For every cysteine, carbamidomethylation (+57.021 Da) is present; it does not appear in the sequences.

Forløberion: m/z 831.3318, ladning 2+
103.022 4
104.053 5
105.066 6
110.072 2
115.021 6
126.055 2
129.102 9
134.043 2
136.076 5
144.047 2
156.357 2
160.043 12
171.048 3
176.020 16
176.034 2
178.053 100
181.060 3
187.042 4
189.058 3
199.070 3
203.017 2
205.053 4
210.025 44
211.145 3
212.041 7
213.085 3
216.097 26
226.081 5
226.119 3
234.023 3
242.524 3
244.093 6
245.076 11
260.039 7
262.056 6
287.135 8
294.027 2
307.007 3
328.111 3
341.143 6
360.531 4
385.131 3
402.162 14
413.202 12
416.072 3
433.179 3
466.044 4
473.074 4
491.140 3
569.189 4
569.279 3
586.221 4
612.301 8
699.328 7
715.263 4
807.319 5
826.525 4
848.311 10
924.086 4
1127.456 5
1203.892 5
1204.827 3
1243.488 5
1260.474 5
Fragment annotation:
y1+ 134.043
y7+ 848.311
b2+ 216.097
b3+ 287.135
b4+ 402.162
b6+ 612.301
b7+ 699.328
y2-H2O+ 245.076
y4-NH3+ 491.140
y11-NH3+ 1243.488
b2-NH3+ 199.070
b4-NH3+ 385.131
DPD internal 328.111
PDQ internal 341.143
DPLS internal 413.202
imm(M) 104.053
Sequences that fit:
* SQADPLSDPDQMNED [almost certain]
Monoisotopic mass: 1660.6523 Da; Error: -1.9 ppm; Bonds covered: 7 of 14; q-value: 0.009; Source protein: Pro-glucagon (GCG, P01275); Location: 36-50; Species: Homo sapiens; Observed mass: 1660.649 Da

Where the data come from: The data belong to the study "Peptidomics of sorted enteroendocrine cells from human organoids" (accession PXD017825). The sample under study is from Homo sapiens. FACS-sorted cells collected in 6 M guanidine HCl, freeze-thawed, 80% acetonitrile precipitation, aqueous phase SPE, reduction and alkylation; nano LC-MS/MS on Q Exactive Plus, data-dependent acquisition, PEAKS search. Sample conditions: strain: hGLU-Venus ileal organoid line; material: FACS-sorted cells from ileal organoids; genotype: Venus knock-in at proglucagon locus; extract: peptide extract (acetonitrile precipitation, SPE, reduced and alkylated). Undigested sample; no protease applied.